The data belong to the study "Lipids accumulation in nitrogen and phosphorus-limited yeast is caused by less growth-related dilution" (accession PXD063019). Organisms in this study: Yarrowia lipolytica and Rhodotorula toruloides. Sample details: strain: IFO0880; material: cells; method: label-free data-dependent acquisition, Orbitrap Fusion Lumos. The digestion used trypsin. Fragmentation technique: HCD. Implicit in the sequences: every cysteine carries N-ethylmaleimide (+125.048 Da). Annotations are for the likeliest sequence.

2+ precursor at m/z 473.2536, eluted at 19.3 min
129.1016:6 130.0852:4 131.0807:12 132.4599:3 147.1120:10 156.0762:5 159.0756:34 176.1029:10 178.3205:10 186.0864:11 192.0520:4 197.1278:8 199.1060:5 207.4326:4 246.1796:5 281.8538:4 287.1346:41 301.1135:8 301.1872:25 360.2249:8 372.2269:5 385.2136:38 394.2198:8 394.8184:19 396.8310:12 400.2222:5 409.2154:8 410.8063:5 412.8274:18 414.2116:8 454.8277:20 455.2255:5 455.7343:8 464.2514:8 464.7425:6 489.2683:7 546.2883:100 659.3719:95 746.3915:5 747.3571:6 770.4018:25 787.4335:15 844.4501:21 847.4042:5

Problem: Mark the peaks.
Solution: 147.1120: y1, 246.1796: y2, 360.2249: y3, 489.2683: y4, 546.2883: y5, 659.3719: y6, 787.4335: y7, 394.2198: y7(2+), 844.4501: y8, 159.0756: b2, 287.1346: b3, 400.2222: b4, 129.1016: y1-H2O, 130.0852: y1-NH3, 770.4018: y7-NH3, 385.2136: y7-H2O(2+), 414.2116: y8-NH3(2+), 131.0807: a2, 372.2269: a4, 464.2514: parent-H2O(2+), 464.7425: parent-NH3(2+), 186.0864: int. GQ, 301.1135: int. GEN

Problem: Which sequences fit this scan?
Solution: TGQLGENVK
Conf.: 0.99
Close rivals: none

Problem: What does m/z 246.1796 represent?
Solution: The ion observed at m/z 246.1796 is y2. It represents the last 2 residues (VK), charge 1+.